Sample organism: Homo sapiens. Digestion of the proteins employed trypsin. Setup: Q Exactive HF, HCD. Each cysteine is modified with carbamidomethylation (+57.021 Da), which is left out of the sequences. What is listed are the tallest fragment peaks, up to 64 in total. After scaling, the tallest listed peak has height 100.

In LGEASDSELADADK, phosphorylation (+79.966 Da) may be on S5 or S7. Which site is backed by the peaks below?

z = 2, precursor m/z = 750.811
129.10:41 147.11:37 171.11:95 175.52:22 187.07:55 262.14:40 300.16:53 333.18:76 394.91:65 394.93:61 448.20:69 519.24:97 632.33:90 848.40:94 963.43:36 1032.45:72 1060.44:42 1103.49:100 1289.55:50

With the modification at S5, the peptide reads LGEAS[Phospho]DSELADADK. What is seen for y8 at 848.40 and y9 at 963.43 fits S5 and does not fit S7.

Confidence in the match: 99%
Explained peaks:
129.10	y1-H2O
147.11	y1
171.11	b2
187.07	int(GE)
262.14	y2
300.16	b3
333.18	y3
448.20	y4
519.24	y5
632.33	y6
848.40	y8
963.43	y9
1032.45	y10-H3PO4
1103.49	y11-H3PO4
1289.55	y13-H3PO4